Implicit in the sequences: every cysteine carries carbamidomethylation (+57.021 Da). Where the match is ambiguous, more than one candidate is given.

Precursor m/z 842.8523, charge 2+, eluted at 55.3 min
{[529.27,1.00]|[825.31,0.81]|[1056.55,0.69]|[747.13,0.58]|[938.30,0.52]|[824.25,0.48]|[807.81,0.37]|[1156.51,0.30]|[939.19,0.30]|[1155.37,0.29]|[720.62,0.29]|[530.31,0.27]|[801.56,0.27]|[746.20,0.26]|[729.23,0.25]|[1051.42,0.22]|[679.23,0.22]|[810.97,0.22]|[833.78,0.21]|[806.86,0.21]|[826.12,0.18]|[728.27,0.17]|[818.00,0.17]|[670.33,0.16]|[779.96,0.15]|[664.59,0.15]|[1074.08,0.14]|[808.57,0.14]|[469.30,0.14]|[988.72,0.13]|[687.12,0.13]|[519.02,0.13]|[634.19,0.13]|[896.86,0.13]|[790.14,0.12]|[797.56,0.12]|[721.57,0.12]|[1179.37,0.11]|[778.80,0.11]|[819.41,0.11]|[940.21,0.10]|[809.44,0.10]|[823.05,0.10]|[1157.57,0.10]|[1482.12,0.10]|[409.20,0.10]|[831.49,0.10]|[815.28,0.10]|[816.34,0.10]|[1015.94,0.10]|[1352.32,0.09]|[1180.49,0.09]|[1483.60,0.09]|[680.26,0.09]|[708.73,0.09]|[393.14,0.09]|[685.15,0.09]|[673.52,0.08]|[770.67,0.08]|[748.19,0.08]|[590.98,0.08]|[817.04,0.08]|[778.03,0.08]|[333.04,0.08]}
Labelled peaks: 333.04 = y3 | 519.02 = y5 | 679.23 = y6 | 938.30 = y8 | 1051.42 = y9 | 1179.37 = y10 | 670.33 = y11^2+ | 634.19 = b5 | 747.13 = b6 | 1352.32 = b11 | 729.23 = b6-H2O | 833.78 = prec-H2O^2+ | 680.26 = y6 isotope | 748.19 = b6 isotope | 939.19 = y8 isotope | 1180.49 = y10 isotope
Putative peptide: DETCQICVCSVEGK, probability 99%
Modifications: only the fixed ones | Precursor error: -0.1 ppm | Bond coverage: 7 of 13 | Source protein: Hexosyltransferase (PIBRA_LOCUS4268, A0A9P0T7S5) | Measured neutral mass: 1683.690 Da | Residues whose order the peaks leave open: D1-T3, C7-V8, S10-V11, E12-K14

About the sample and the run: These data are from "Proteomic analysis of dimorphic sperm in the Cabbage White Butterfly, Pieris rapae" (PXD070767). Sample source (organism): Pieris rapae rapae. Sample conditions: health: wild-caught adult male. Protease for the digest: trypsin. The mass spectrometer used was Orbitrap Fusion Lumos, with CID as the fragmentation method. MS2 resolution: low (0.5 m/z tolerance).